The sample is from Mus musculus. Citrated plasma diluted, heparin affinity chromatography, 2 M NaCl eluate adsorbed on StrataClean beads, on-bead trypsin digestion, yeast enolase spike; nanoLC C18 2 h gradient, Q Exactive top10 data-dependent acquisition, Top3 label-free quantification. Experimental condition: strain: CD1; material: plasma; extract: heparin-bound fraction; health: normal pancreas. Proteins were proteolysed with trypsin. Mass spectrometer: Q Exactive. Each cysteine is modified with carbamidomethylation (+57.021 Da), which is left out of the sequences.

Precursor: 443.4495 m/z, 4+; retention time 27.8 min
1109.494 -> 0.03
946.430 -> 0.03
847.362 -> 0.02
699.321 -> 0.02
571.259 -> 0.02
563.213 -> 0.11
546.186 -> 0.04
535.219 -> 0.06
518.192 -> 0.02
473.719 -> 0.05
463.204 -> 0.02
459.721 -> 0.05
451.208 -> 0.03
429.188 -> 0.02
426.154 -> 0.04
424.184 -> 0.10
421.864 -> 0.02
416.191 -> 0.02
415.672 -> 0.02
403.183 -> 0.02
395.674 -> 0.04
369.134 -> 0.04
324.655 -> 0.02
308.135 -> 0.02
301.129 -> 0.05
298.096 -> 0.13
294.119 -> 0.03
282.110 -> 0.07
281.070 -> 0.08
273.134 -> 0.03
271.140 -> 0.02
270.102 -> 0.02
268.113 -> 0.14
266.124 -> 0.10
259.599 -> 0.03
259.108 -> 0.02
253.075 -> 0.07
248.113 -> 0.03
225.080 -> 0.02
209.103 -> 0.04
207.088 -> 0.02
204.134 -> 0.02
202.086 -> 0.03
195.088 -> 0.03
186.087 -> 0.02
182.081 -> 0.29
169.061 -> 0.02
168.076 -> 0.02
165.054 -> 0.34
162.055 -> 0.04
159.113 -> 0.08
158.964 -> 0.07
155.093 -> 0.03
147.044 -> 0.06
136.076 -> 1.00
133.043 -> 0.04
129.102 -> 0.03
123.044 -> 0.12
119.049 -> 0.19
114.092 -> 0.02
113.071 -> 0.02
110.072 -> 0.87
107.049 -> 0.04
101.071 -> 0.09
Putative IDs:
* CHAGHLNGVYHQGGTY [99%]
Elemental formula: C76H107N25O23S
Precursor error: -0.2 ppm
Bonds covered: 10 of 15
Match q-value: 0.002
Source protein: Fibrinogen gamma chain (Fgg, Q8VCM7)
Species: Mus musculus
Cleavage: one end was not made by the enzyme
Fragment matches: 136.076 immonium Y; 110.072 immonium H; 182.081 y1; 298.096 b2; 563.213 b5; 424.184 b8 2+; 266.124 internal-HQ; 101.071 immonium Q; 282.110 b5 2+; 535.219 a5; 301.129 internal-YH; 473.719 b9 2+; 369.134 b3; 395.674 b7 2+; 133.043 a1; 209.103 internal-HA; 426.154 b4; 946.430 b9; 273.134 internal-YH-CO; 1109.494 b10; 195.088 internal-GH; 186.087 internal-QG; 403.183 internal-HAGH; 270.102 a2; 416.191 b11 3+; 271.140 internal-NGV; 847.362 b8; 429.188 internal-YHQ; 415.672 b8-NH3 2+